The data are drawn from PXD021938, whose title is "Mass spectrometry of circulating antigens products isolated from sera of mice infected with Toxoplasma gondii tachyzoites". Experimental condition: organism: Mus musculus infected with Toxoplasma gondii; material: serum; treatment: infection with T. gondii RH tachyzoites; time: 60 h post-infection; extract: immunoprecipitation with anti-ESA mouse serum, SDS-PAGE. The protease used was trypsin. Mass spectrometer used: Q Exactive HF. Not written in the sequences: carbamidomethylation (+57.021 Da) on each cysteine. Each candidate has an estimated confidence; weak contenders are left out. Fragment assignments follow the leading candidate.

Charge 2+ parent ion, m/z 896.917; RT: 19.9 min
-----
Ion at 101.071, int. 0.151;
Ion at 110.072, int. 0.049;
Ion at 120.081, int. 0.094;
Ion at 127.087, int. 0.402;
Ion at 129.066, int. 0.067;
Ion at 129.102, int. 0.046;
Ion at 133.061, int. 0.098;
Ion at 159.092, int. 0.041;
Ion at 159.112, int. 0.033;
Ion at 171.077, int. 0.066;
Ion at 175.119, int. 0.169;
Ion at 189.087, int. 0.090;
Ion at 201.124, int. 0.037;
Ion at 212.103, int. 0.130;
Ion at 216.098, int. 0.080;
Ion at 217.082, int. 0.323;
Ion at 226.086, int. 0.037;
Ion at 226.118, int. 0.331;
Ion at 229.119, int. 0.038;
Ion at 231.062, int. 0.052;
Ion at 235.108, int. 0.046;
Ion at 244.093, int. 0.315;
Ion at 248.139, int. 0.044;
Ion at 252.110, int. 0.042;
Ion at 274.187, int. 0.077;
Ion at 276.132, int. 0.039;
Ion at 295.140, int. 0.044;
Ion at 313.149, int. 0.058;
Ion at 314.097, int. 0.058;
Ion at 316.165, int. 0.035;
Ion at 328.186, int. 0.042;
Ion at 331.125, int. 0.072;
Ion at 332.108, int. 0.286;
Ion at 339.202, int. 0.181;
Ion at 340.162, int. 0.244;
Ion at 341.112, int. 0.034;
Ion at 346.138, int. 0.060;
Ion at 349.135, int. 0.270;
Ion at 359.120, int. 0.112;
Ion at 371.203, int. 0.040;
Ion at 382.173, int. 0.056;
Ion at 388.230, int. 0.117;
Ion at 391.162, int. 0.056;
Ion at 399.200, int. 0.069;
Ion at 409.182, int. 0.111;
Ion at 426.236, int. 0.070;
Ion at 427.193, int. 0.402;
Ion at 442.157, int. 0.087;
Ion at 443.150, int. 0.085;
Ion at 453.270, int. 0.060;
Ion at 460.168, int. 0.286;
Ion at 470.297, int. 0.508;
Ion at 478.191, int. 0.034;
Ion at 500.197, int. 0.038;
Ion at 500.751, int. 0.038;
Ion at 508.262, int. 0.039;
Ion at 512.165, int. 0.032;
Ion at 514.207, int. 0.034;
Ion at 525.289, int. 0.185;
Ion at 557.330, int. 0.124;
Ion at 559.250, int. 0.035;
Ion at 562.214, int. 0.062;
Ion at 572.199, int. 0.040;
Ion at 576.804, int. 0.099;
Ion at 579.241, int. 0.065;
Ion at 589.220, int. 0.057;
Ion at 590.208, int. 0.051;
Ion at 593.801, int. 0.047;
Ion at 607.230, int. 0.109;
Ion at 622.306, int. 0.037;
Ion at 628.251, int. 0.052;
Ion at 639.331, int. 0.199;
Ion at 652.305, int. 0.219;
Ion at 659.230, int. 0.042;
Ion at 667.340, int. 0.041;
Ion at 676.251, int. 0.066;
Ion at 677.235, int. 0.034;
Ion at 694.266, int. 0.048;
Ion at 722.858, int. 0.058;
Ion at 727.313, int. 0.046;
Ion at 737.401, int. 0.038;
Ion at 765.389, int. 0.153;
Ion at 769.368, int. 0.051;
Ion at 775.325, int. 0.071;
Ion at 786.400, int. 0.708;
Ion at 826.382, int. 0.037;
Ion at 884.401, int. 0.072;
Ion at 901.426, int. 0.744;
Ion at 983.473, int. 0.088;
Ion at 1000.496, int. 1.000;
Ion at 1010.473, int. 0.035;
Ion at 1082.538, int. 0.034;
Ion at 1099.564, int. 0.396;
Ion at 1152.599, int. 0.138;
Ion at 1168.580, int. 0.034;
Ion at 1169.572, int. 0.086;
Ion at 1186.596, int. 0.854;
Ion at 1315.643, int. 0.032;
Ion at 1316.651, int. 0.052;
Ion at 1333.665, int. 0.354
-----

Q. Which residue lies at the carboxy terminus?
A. Arginine (R).

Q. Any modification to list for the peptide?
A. Nope.

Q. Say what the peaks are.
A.
  175.119 y1 +R
  274.187 y2 +V
  388.230 y3 +N
  525.289 y4 +H
  639.331 y5 +N
  786.400 y6 +F
  901.426 y7 +D
  1000.496 y8 +V
  500.751 y8++
  1099.564 y9 +V
  1186.596 y10 +S
  593.801 y10++
  1333.665 y11 +F
  667.340 y11++
  217.082 b2 +TD
  332.108 b3 +D
  460.168 b4 +Q
  607.230 b5 +F
  694.266 b6 +S
  371.203 y3-NH3
  508.262 y4-NH3
  622.306 y5-NH3
  769.368 y6-NH3
  884.401 y7-NH3
  983.473 y8-NH3
  1082.538 y9-NH3
  1168.580 y10-H2O
  1169.572 y10-NH3
  1315.643 y11-H2O
  722.858 y12-NH3++
  314.097 b3-H2O
  442.157 b4-H2O
  589.220 b5-H2O
  590.208 b5-NH3
  676.251 b6-H2O
  677.235 b6-NH3
  775.325 b7-H2O
  189.087 a2
  579.241 a5
  216.098 internal-DQ-CO
  231.062 internal-DD
  235.108 internal-FS
  244.093 internal-DQ
  248.139 internal-QF-CO
  252.110 internal-NH
  276.132 internal-QF
  359.120 internal-DDQ
  391.162 internal-DQF
  478.191 internal-DQFS
  514.207 internal-DFNH
  101.071 immonium Q
  110.072 immonium H
  120.081 immonium F
  1316.651 y11-H2O M+1

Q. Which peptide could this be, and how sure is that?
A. TDDQFSVVDFNHNVR - 99%

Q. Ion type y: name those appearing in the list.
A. y1, y2, y3, y4, y5, y6, y7, y8, y9, y10 and y11.

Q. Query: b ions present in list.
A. b2, b3, b4, b5 and b6.

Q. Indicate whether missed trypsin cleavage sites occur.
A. There are none.

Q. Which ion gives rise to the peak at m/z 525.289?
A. The annotation at m/z 525.289 is y4, which stands for the last 4 residues (HNVR), charge 1+.